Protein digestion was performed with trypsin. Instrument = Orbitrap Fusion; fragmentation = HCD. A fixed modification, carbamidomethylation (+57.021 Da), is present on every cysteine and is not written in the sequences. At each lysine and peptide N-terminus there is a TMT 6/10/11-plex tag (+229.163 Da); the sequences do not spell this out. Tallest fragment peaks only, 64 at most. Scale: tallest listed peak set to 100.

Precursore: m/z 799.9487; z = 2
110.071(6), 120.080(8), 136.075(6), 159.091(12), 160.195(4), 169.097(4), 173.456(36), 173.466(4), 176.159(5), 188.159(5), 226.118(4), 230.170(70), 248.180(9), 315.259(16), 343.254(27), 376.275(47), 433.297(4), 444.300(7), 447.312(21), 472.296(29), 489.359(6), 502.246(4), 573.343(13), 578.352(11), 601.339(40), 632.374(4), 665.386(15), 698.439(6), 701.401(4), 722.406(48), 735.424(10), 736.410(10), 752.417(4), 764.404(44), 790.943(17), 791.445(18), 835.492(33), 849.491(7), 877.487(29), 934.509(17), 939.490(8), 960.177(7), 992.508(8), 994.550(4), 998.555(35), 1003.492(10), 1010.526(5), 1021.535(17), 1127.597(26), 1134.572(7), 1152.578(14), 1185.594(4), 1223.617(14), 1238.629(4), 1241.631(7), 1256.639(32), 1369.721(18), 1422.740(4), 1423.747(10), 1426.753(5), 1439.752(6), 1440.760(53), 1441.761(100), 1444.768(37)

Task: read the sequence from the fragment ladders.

The precursor's neutral mass is 1597.883 Da, given m/z 799.9487 and charge 2+.

y ions: C-terminus first, starting mass water plus a proton (19.018):
y1 376.275: +357.257 = K(+229.16)
y2 447.312: +71.037 = A
y3 578.352: +131.040 = M
y4 665.386: +87.034 = S
y5 722.406: +57.020 = G
y6 835.492: +113.086 = L/I
y7 998.555: +163.063 = Y
y8 1127.597: +129.042 = E
y9 1256.639: +129.042 = E
The whole peptide (MH+) lies 342.25 above the last y ion, matching L/I with the terminal +229.16

b ladder as read from the N-terminus, with a proton (1.007) as the base:
b1 343.254: +342.247 = L/I with the terminal +229.16
b2 472.296: +129.042 = E
b3 601.339: +129.043 = E
b4 764.404: +163.065 = Y
b5 877.487: +113.083 = L/I
b6 934.509: +57.022 = G
b7 1021.535: +87.026 = S
b8 1152.578: +131.043 = M
b9 1223.617: +71.039 = A
From: last b ion; to: whole peptide (MH+ - H2O); difference: 357.26 = K(+229.16)

Match: LEEYLGSMAK, calculated mass 1597.879 Da. These steps cannot tell L from I.

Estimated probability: 0.99
Identified fragments: 136.08 (imm Y), 230.17 (whole tag), 315.26 (a1), 343.25 (b1), 376.28 (y1), 444.30 (a2), 447.31 (y2), 472.30 (b2), 573.34 (a3), 578.35 (y3), 601.34 (b3), 665.39 (y4), 722.41 (y5), 736.41 (a4), 764.40 (b4), 790.94 (precursor-H2O^2+), 791.45 (precursor-H2O^2+ isotope), 835.49 (y6), 849.49 (a5), 877.49 (b5), 934.51 (b6), 998.56 (y7), 1021.54 (b7), 1127.60 (y8), 1134.57 (b8-H2O), 1152.58 (b8), 1223.62 (b9), 1238.63 (y9-H2O), 1256.64 (y9)